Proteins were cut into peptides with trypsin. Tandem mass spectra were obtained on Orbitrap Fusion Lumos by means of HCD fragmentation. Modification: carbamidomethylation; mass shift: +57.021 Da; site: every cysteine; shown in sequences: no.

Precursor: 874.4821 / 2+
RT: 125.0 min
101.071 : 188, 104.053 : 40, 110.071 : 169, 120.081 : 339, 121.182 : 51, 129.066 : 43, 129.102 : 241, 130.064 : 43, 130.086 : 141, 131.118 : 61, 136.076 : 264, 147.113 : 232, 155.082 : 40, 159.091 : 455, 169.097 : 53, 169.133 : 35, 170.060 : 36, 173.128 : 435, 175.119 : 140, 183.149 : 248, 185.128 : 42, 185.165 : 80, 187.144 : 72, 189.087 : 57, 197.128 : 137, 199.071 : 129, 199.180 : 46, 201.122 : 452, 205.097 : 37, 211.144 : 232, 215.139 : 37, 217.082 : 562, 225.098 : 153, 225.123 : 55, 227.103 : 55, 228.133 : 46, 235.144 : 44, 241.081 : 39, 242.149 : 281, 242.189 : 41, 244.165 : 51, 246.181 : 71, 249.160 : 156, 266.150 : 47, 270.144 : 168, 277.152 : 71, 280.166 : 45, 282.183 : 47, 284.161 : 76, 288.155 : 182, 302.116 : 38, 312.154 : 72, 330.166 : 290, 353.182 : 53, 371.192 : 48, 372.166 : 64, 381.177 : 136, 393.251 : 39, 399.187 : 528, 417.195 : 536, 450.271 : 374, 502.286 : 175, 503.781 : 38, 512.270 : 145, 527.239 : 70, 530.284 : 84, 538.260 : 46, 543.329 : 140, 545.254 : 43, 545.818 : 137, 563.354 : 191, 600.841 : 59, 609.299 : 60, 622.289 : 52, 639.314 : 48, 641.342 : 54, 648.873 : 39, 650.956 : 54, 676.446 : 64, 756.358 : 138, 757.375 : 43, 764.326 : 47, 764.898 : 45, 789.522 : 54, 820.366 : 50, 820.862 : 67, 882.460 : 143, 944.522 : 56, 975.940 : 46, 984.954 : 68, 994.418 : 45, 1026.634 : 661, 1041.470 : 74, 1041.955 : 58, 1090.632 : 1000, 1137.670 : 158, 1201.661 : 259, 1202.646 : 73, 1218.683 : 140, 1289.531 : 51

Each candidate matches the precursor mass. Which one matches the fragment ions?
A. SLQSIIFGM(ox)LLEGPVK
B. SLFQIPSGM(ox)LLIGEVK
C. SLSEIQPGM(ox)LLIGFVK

Choice C (SLSEIQPGM(ox)LLIGFVK). b and y ion matches: 3 for A, 3 for B and 14 for C.

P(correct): 99%
Fragment assignments:
immonium Q: 101.071
immonium M: 104.053
immonium F: 120.081
y1-H2O: 129.102
y1-NH3: 130.086
y1: 147.113
int. PG: 155.082
a2: 173.128
int. SE-CO: 189.087
int. SE-H2O: 199.071
b2: 201.122
int. GF: 205.097
int. SE: 217.082
int. IQ: 242.149
y2: 246.181
b3-H2O: 270.144
b3: 288.155
int. PGM(ox): 302.116
int. LSE-H2O: 312.154
int. LSE: 330.166
int. EIQ-H2O: 353.182
int. EIQ: 371.192
y3: 393.251
b4-H2O: 399.187
b4: 417.195
y4: 450.271
a5: 502.286
b5-H2O: 512.270
b5: 530.284
y10++: 545.818
y5: 563.354
y6: 676.446
y7: 789.522
y10-CH4SO: 1026.634
y10: 1090.632
y11-NH3: 1201.661
y11: 1218.683